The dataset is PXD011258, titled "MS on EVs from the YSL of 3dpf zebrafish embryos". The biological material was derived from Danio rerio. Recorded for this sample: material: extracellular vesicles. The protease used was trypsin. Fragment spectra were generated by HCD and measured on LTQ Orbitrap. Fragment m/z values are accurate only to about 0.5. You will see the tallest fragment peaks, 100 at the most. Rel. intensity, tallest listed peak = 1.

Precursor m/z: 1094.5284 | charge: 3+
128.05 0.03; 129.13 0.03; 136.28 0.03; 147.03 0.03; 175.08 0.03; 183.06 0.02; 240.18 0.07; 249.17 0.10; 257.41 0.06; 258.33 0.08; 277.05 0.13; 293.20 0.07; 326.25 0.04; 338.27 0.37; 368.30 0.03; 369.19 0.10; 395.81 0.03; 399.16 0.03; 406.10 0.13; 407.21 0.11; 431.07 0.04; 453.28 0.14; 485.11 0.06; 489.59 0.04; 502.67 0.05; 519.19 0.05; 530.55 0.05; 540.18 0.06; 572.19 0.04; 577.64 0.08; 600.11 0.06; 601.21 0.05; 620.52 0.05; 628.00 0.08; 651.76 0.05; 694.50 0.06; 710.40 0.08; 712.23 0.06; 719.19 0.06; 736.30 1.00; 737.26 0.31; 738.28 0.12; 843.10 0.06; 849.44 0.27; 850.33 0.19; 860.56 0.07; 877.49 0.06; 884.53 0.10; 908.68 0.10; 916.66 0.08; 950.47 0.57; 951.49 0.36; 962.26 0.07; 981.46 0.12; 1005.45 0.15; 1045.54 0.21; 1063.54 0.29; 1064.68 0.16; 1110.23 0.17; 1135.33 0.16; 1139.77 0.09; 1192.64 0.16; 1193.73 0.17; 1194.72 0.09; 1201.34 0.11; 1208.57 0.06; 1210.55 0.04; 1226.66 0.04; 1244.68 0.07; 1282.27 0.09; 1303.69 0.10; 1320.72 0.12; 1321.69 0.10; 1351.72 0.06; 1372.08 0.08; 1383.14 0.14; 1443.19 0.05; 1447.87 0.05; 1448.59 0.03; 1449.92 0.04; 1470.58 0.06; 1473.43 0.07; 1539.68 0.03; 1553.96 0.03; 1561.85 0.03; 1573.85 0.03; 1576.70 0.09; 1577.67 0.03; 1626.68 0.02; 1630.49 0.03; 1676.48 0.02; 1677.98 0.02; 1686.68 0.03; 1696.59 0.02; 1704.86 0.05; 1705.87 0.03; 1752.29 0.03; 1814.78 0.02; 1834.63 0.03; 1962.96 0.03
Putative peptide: LYELTVERSPEEEEEQQEITLPSVDYR
Certainty: confident
Mods: none; Elemental formula: C142H221N35O54; Calculated monoisotopic mass: 3280.5623 Da; Error: +0.3 ppm; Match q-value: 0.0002; Protein: Lectin, mannose-binding 2-like b (lman2lb, Q08C89); Taxon: Danio rerio; Precursor neutral mass: 3280.563 Da; Residues the ladder does not order: L1-Y2, T5-V6, E7-R8, S9-E14, P22-V24
What each peak is: 175.08 y1, 338.27 y2, 453.28 y3, 736.30 y6, 849.44 y7, 950.47 y8, 1063.54 y9, 1192.64 y10, 1320.72 y11, 1448.59 y12, 1139.77 y19(2+), 1282.27 y21(2+), 277.05 b2, 406.10 b3, 519.19 b4, 1704.86 b14, 981.46 b16(2+), 1110.23 b18(2+), 1303.69 y11-NH3, 1686.68 b14-H2O, 908.68 b15-H2O(2+), 249.17 a2, 1045.54 b17(2+) or y9-H2O, 737.26 y6+i, 951.49 y8+i, 1064.68 y9+i, 1321.69 y11+i, 1705.87 b14+i